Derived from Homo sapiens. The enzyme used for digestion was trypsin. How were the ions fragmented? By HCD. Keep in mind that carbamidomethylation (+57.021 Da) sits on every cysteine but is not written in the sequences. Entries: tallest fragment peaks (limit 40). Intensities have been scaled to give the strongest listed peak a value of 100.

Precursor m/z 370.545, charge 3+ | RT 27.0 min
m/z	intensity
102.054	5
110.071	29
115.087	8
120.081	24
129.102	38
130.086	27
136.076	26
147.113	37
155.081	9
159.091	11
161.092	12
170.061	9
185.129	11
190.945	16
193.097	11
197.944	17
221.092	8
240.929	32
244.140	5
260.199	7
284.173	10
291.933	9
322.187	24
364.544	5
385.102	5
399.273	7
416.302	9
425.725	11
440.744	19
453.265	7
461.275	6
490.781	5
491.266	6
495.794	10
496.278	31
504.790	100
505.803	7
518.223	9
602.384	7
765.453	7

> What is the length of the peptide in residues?
Residues: 8.

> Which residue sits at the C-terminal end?
Lysine, written K.

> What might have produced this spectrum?
TSRYWRIK
Confidence: 99%

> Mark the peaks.
147.11: y1; 260.20: y2; 416.30: y3; 602.38: y4; 765.45: y5; 461.28: y6^2; 504.79: y7^2; 425.73: b6^2; 129.10: y1-H2O; 130.09: y1-NH3; 399.27: y3-NH3; 495.79: y7-H2O^2; 496.28: y7-NH3^2; 161.09: a2; 364.54: precursor-H2O^3; 136.08: immonium Y; 159.09: immonium W

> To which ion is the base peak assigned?
At m/z 504.790 the ion is y7^2, which denotes the last 7 residues (SRYWRIK), charge 2+.

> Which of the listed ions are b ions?
b6.

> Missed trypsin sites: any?
Yes, 2: after R3 and R6.

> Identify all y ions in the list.
y1, y2, y3, y4, y5, y6 and y7.